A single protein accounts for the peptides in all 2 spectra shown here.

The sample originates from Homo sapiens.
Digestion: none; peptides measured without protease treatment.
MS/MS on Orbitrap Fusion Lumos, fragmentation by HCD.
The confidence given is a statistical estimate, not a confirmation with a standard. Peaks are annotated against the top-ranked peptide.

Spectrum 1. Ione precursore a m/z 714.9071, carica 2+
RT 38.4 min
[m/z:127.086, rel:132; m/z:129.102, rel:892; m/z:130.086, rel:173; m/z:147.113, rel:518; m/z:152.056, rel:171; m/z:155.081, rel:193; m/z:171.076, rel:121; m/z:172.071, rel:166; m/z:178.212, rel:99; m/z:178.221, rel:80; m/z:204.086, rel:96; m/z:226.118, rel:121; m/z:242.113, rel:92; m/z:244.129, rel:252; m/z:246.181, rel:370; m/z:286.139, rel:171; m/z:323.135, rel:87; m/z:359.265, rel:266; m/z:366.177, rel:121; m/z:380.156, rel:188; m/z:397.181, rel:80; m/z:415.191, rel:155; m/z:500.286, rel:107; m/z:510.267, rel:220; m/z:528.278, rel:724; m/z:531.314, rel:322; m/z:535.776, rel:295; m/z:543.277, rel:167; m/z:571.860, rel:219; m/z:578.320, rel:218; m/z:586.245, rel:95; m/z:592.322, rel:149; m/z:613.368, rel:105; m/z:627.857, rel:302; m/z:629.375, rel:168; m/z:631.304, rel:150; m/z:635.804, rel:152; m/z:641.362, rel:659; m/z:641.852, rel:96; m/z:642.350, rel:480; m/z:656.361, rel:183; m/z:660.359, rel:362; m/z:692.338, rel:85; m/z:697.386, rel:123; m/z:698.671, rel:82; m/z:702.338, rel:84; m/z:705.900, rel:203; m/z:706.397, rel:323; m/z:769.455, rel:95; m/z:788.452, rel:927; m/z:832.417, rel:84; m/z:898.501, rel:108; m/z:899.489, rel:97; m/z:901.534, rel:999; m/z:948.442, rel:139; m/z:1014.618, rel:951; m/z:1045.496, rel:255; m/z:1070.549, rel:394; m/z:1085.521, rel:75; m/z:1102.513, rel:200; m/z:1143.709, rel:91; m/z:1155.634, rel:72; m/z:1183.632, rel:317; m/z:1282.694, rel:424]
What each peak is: y1 +K at 147.113; y2 +V at 246.181; y3 +I at 359.265; y5 +GD at 531.314; y6 +E at 660.359; y7 +K at 788.452; y8 +I at 901.534; y9 +L at 1014.618; y10 2+ +K at 571.860; y11 2+ +D at 629.375; b2 +GN at 172.071; b4 +DK at 415.191; b5 +L at 528.278; b6 +I at 641.362; b7 +K at 769.455; b8 +E at 898.501; b10 +GD at 1070.549; b10 2+ at 535.776; b11 +I at 1183.632; b11 2+ at 592.322; b12 +V at 1282.694; b12 2+ at 641.852; y1-H2O at 129.102; y1-NH3 at 130.086; y6-H2O at 642.350; b4-H2O at 397.181; b5-H2O at 510.267; a5 at 500.286; a6 at 613.368; a11 at 1155.634; precursor-H2O 2+ at 705.900; precursor-NH3 2+ at 706.397; internal DK at 244.129; internal GDI at 286.139
First choice: GNDKLIKEGDIVK
Assignment confidence: 99%
Competing matches: none found

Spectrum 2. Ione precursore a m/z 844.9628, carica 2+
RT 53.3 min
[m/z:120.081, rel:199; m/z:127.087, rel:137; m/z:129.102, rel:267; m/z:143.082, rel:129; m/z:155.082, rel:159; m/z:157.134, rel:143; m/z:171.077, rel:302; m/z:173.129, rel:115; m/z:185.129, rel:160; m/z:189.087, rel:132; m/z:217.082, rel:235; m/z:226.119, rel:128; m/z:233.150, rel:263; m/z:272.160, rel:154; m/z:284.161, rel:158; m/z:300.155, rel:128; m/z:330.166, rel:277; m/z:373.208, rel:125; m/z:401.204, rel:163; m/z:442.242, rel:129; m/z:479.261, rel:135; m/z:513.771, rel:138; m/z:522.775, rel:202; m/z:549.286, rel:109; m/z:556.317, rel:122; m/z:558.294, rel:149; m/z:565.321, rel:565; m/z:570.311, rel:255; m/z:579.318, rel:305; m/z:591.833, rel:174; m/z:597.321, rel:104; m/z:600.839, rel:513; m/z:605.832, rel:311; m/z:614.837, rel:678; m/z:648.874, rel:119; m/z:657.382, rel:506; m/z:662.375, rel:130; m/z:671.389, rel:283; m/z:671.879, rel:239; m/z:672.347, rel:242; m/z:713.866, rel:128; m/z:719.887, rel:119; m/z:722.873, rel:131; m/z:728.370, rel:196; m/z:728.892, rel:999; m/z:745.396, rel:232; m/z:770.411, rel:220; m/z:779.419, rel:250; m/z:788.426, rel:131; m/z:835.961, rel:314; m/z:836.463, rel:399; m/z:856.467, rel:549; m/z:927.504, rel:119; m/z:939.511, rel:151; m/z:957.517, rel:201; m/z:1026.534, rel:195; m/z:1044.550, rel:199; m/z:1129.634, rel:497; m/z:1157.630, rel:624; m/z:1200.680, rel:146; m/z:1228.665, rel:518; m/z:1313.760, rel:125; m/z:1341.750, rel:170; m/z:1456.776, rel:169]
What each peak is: y2 +TI at 233.150; y15 2+ at 788.426; b4 at 442.242; b7 +QTG at 728.370; b8 +K at 856.467; b9 +T at 957.517; b9 2+ at 479.261; b10 +S at 1044.550; b10 2+ at 522.775; b11 +I at 1157.630; b11 2+ at 579.318; b12 +A at 1228.665; b12 2+ at 614.837; b13 +I at 1341.750; b14 +D at 1456.776; b14 2+ at 728.892; b15 2+ +T at 779.419; y3-H2O at 330.166; b9-H2O at 939.511; b10-H2O at 1026.534; b10-H2O 2+ at 513.771; b11-H2O 2+ at 570.311; b12-H2O 2+ at 605.832; b13-H2O 2+ at 662.375; b14-H2O 2+ at 719.887; b15-H2O 2+ at 770.411; a11 at 1129.634; a13 at 1313.760; precursor-H2O 2+ at 835.961; internal IA-CO at 157.134; internal TS-H2O at 171.077; internal IA at 185.129; internal TS at 189.087; internal DT at 217.082; internal SIA at 272.160; internal AID at 300.155; internal TSIA at 373.208; internal AIDT at 401.204; precursor-H2O 2+ isotope at 836.463
First choice: IGDRQTGKTSIAIDTI
Assignment confidence: 99%
Competing matches: none found

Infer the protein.
ATP synthase F(1) complex subunit alpha, mitochondrial (ATP5F1A, P25705).

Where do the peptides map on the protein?
GNDKLIKEGDIVK (120-132), IGDRQTGKTSIAIDTI (211-226).

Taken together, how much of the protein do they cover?
29 of the 553 residues, or 5%.